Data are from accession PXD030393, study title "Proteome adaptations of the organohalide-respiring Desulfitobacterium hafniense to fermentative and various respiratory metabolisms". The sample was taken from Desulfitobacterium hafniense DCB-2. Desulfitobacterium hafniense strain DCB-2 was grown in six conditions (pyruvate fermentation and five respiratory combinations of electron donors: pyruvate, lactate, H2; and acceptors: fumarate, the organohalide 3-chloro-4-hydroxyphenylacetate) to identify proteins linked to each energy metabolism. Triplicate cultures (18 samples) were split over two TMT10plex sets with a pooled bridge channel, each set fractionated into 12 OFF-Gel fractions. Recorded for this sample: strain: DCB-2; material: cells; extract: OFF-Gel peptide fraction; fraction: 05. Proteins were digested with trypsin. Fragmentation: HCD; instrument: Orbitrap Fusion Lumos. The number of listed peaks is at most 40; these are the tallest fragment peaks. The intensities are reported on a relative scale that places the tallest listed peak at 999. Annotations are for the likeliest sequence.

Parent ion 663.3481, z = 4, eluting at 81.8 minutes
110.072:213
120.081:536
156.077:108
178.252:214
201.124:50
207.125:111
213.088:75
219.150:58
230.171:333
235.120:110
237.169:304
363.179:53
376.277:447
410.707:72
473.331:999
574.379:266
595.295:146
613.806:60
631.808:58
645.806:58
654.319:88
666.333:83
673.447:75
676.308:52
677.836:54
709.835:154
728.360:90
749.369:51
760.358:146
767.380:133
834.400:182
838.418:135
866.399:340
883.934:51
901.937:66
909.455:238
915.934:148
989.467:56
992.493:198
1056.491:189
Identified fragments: y1 at 376.28 | y2 at 473.33 | y2++ at 237.17 | y3 at 574.38 | y4 at 673.45 | b3 at 595.30 | b4 at 666.33 | b5 at 767.38 | b6 at 838.42 | b7 at 909.46 | b8 at 1056.49 | b10++ at 645.81 | b11++ at 709.84 | b12++ at 760.36 | b14++ at 866.40 | b15++ at 915.93 | b16++ at 989.47 | b5-H2O at 749.37 | b8-CH4SO at 992.49 | internal VT at 201.12 | internal PH-CO at 207.13 | internal PD at 213.09 | internal PH at 235.12 | internal PHQ at 363.18 | internal PHQTPD at 676.31 | imm(H) at 110.07 | imm(F) at 120.08 | tag ion at 230.17
Candidates:
* [TMT6plex]-SYDATAAM[Oxidation]PHQTPDVFVTPK[TMT6plex] - 95%
Modified residues: a TMT 6/10/11-plex tag on the N-terminus, oxidation on M8 and a TMT 6/10/11-plex tag on K20
Chemical formula: C113[13C]8H186N26[15N]2O36S
Precursor mass error: +4.5 ppm
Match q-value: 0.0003
From protein: FAD linked oxidase domain protein (Dhaf_4518, B8FWM1)
Location: 30-49
Organism: Desulfitobacterium hafniense
Residues whose order the peaks leave open: S1-D3, P9-H10, P13-D14